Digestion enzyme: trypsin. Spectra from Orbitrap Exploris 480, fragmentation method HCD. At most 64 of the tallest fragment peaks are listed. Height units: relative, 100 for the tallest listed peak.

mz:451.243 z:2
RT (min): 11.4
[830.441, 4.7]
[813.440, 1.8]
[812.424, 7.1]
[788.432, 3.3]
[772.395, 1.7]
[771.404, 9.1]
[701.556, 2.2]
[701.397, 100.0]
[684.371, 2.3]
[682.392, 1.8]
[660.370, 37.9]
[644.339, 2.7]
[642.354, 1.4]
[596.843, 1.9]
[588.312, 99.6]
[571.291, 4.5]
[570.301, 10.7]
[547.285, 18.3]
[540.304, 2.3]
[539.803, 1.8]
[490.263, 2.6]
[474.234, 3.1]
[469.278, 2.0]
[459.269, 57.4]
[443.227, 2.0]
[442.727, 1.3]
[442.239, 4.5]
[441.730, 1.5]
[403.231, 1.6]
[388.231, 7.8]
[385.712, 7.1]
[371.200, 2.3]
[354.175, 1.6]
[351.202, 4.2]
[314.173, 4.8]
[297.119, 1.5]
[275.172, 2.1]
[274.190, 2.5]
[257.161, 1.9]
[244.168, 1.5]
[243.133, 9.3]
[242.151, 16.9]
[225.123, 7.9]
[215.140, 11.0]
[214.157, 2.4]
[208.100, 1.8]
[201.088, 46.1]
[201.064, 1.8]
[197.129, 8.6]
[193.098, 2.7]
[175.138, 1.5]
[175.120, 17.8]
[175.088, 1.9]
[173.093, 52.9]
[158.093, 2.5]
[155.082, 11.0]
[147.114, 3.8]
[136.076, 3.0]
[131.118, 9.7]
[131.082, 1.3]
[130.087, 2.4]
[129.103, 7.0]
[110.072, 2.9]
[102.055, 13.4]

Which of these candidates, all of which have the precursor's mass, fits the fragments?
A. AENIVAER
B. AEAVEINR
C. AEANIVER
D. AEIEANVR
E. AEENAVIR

The answer is D, AEIEANVR. Counting the matched b and y ions gives 5 for A, 5 for B, 6 for C, 10 for D and 5 for E.

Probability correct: 0.99
Identified fragments: 175.120 [y1], 274.190 [y2], 388.231 [y3], 459.269 [y4], 588.312 [y5], 701.397 [y6], 351.202 [y6 2+], 830.441 [y7], 201.088 [b2], 314.173 [b3], 158.093 [y1-NH3], 257.161 [y2-NH3], 570.301 [y5-H2O], 571.291 [y5-NH3], 684.371 [y6-NH3], 812.424 [y7-H2O], 173.093 [a2], 442.239 [parent-H2O 2+], 442.727 [parent-NH3 2+], 215.140 [int(EI-CO)], 225.123 [int(EI-H2O)], 243.133 [int(EI)], 102.055 [imm(E)]
Probably co-isolated: LQIGSQGAK [z=2] - 147.114 [y1], 242.151 [b2], 275.172 [y3], 403.231 [y4], 490.263 [y5], 547.285 [y6], 660.370 [y7], 788.432 [y8]